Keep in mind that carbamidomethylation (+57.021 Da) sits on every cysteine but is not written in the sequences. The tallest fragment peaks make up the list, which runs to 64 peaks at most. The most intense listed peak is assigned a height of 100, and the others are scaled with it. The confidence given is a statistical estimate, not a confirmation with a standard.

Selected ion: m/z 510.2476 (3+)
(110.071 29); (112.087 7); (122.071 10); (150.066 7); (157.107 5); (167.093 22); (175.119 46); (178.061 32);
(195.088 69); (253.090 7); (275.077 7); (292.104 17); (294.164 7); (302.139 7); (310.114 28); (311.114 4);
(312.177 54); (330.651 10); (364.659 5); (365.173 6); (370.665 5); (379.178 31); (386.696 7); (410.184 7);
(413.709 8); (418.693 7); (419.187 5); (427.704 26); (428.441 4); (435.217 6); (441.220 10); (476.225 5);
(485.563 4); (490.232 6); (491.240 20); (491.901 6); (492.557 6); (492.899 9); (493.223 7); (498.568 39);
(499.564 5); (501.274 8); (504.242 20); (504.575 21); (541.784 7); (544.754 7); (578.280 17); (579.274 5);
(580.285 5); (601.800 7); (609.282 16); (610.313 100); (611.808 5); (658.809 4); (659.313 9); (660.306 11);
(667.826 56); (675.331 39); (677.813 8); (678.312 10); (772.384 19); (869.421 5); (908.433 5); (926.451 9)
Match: GHDHRGPPPHEHR
How sure: 99%
PTMs: none
Chemical formula: C64H93N27O18
Intensity explained: 76%
Cleavages seen: 12 of 12
Source protein: Serine/threonine-protein phosphatase 1 regulatory subunit 10 (PPP1R10, Q96QC0)
Species: Homo sapiens
Neutral mass: 1527.721 Da
Order not fixed by the main ion series: none
Annotation: 110.071 imm(H), 112.087 imm(R-NH3), 157.107 y1-H2O, 167.093 a2, 175.119 y1, 195.088 b2, 292.104 b3-H2O, 294.164 y2-H2O, 302.139 b5^2+, 310.114 b3, 312.177 y2, 330.651 b6^2+, 370.665 b7-NH3^2+, 379.178 b7^2+, 386.696 y6^2+, 419.187 b8-NH3^2+, 427.704 b8^2+, 441.220 y3, 476.225 b9^2+, 491.240 y12^3+, 504.242 parent-H2O^3+, 504.575 parent-NH3^3+, 541.784 y9^2+, 544.754 b10^2+, 578.280 y4, 601.800 y10-NH3^2+, 609.282 b11^2+, 610.313 y10^2+, 659.313 y11-NH3^2+, 667.826 y11^2+, 675.331 y5, 677.813 b12^2+, 678.312 b12^2+ isotope, 772.384 y6, 926.451 y8

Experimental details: Organism of origin: Homo sapiens. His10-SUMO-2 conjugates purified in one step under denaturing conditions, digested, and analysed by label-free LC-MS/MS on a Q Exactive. Digestion enzyme: trypsin. Fragmentation type: HCD.